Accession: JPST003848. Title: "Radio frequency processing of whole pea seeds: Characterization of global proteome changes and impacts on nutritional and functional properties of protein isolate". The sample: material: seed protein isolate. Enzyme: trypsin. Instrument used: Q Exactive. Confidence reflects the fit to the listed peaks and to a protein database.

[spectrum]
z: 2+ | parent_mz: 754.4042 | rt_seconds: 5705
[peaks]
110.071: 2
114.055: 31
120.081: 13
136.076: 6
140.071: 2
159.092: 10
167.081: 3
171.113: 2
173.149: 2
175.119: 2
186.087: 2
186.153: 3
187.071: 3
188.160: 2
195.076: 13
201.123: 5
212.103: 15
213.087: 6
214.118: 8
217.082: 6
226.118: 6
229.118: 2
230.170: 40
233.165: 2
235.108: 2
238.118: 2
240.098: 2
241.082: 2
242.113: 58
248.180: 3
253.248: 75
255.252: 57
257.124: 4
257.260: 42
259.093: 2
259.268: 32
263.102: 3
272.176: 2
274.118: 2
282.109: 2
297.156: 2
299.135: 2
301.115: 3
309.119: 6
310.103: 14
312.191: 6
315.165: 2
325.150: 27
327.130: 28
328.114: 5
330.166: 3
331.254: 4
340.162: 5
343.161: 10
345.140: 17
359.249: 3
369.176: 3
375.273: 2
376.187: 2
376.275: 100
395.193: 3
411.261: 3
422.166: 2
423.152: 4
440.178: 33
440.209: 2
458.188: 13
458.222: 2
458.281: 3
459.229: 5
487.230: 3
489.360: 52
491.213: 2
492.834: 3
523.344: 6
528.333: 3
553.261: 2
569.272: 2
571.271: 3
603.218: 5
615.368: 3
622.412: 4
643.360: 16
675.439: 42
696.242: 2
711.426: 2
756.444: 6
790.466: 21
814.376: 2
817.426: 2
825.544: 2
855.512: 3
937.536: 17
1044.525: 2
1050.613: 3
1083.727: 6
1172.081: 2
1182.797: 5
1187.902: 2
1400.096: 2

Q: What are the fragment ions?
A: 376.275: y1 +K(+229.16) | 489.360: y2 +L | 675.439: y3 +W | 790.466: y4 +D | 937.536: y5 +F | 1050.613: y6 +L | 114.055: b1 +(+42.01)-A | 242.113: b2 +Q | 343.161: b3 +T | 458.188: b4 +D | 571.271: b5 +L | 359.249: y1-NH3 | 325.150: b3-H2O | 440.178: b4-H2O | 553.261: b5-H2O | 214.118: a2 | 315.165: a3 | 201.123: DL-CO internal | 217.082: TD internal | 229.118: DL internal | 235.108: FD-CO internal | 263.102: FD internal | 327.130: QTD-H2O internal | 330.166: TDL internal | 345.140: QTD internal | 376.187: DLF internal | 458.222: QTDL internal | 491.213: DLFD internal | 120.081: F immonium | 159.092: W immonium | 230.170: whole tag

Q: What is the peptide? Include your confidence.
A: (+42.01)-AQTDLFDWLK(+229.16)
Match confidence: near certain, 99%